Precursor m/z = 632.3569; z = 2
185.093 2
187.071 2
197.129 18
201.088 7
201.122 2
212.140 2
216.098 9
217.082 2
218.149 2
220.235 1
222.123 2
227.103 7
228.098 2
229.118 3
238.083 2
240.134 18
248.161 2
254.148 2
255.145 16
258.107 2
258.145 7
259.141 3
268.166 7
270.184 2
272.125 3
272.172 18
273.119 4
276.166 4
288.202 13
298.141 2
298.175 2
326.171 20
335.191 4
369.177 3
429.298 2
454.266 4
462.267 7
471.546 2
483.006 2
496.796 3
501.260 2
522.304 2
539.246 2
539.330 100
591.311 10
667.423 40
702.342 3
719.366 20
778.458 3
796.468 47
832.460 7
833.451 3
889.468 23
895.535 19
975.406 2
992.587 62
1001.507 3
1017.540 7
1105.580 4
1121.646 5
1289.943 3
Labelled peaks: 272.172: y2 +PR; 539.330: y5 +PAV; 667.423: y6 +K; 796.468: y7 +E; 895.535: y8 +V; 992.587: y9 +P; 496.796: y9 2+; 272.125: b3 +AAE; 369.177: b4 +P; 255.145: y2-NH3; 522.304: y5-NH3; 778.458: y7-H2O; 197.129: internal-PV; 201.088: internal-AE; 201.122: internal-VE-CO; 227.103: internal-EP; 229.118: internal-VE; 240.134: internal-EK-H2O; 258.145: internal-EK; 268.166: internal-PAV; 298.141: internal-AEP; 326.171: internal-EPV; 454.266: internal-PVEK
Proposed peptide: AAEPVEKPAVPR
Assignment confidence: 0.99
Elemental formula: C56H94N16O17
Theoretical neutral mass: 1262.6983 Da
Error: +0.8 ppm
Intensity explained: 71%
Backbone bonds with an ion: 6 of 11
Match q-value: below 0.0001
Protein match: Uncharacterized protein (LMXM_04_0050, E9AJY9)

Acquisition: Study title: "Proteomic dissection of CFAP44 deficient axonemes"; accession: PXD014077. The specimen is from Leishmania mexicana MHOM/GT/2001/U1103. Conditions of this sample: strain: MHOM/GT/2001/U1103 Cas9 T7; material: flagellar skeletons (axonemes) of promastigotes; genotype: parental (Cas9 T7); extract: detergent- and salt-insoluble flagellar skeleton fraction. The enzyme used for digestion was trypsin. Spectra were acquired by HCD fragmentation; the instrument was Q Exactive.